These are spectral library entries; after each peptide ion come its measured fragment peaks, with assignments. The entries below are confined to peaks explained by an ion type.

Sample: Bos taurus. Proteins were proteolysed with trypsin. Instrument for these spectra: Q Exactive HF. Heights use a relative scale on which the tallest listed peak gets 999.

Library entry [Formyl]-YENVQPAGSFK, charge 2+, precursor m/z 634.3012
101.071 86 Q immonium
102.055 311 E immonium
120.081 158 F immonium
129.103 187 y1-H2O
130.087 65 y1-NH3
136.075 146 Y immonium
147.113 151 y1
164.071 155 a1
169.097 51 internal-PA
186.124 131 internal-NV-CO
192.066 84 b1
214.120 79 internal-NV
226.082 117 internal-EN-H2O
226.120 54 internal-QP
228.134 42 internal-VQ
244.093 85 internal-EN
293.112 53 a2
294.181 73 y2
303.096 77 b2-H2O
313.151 47 internal-PAGS
321.108 618 b2
381.215 54 y3
417.140 197 b3-H2O
435.152 356 b3
438.234 100 y4
460.219 54 internal-PAGSF
509.268 42 y5
534.220 123 b4
588.312 61 y6-H2O
606.325 999 y6
716.378 158 y7-H2O
717.359 460 y7-NH3
734.380 140 y7
833.448 60 y8
947.495 95 y9
Match confidence: strong, 90%

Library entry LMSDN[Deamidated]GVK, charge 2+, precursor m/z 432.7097
60.045 12 S immonium
72.081 30 V immonium
84.081 32 K-NH3 immonium
86.097 999 L/I immonium
104.053 83 M immonium
129.102 73 y1-H2O
130.086 39 y1-NH3
147.113 137 y1
217.137 755 a2
219.079 13 internal-MS
245.132 92 b2
246.181 47 y2
272.123 18 internal-N[Deamidated]GV
303.202 210 y3
367.162 14 y7-H2O++
375.113 18 internal-SDN[Deamidated]G
400.218 25 y4-H2O
401.203 18 y4-NH3
418.229 265 y4
533.257 38 y5
602.275 39 y6-H2O
620.287 534 y6
733.315 43 y7-H2O
751.327 142 y7
Match confidence: very strong, 99%